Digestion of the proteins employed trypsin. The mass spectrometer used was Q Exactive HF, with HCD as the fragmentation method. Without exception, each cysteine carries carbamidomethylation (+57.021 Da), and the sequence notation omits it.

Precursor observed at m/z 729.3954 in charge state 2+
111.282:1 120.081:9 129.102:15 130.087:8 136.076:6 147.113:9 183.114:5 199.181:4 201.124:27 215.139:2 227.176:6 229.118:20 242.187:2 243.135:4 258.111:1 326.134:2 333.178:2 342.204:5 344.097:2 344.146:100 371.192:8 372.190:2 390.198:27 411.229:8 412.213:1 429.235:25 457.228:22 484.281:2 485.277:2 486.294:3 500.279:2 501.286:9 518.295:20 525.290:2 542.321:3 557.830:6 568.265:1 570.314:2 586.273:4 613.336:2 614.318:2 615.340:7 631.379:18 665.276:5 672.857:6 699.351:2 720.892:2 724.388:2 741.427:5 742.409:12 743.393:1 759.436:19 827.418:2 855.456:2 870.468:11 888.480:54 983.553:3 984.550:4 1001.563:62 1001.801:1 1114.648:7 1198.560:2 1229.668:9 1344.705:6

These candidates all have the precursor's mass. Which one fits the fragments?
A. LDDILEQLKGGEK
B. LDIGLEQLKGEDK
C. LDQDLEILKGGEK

LDDILEQLKGGEK (A). Counting the matched b and y ions gives 21 for A, 7 for B and 11 for C.

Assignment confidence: 99%
Marked peaks: 147.113 [y1] | 333.178 [y3] | 390.198 [y4] | 518.295 [y5] | 631.379 [y6] | 759.436 [y7] | 888.480 [y8] | 1001.563 [y9] | 501.286 [y9++] | 1114.648 [y10] | 557.830 [y10++] | 1229.668 [y11] | 615.340 [y11++] | 1344.705 [y12] | 672.857 [y12++] | 229.118 [b2] | 344.146 [b3] | 457.228 [b4] | 570.314 [b5] | 699.351 [b6] | 827.418 [b7] | 129.102 [y1-H2O] | 130.087 [y1-NH3] | 372.190 [y4-H2O] | 500.279 [y5-H2O] | 741.427 [y7-H2O] | 742.409 [y7-NH3] | 870.468 [y8-H2O] | 983.553 [y9-H2O] | 326.134 [b3-H2O] | 201.124 [a2] | 429.235 [a4] | 542.321 [a5] | 199.181 [internal IL-CO] | 215.139 [internal LE-CO] | 227.176 [internal IL] | 242.187 [internal LK] | 243.135 [internal LE] | 258.111 [internal EQ] | 342.204 [internal DIL] | 371.192 [internal LEQ] | 484.281 [internal ILEQ]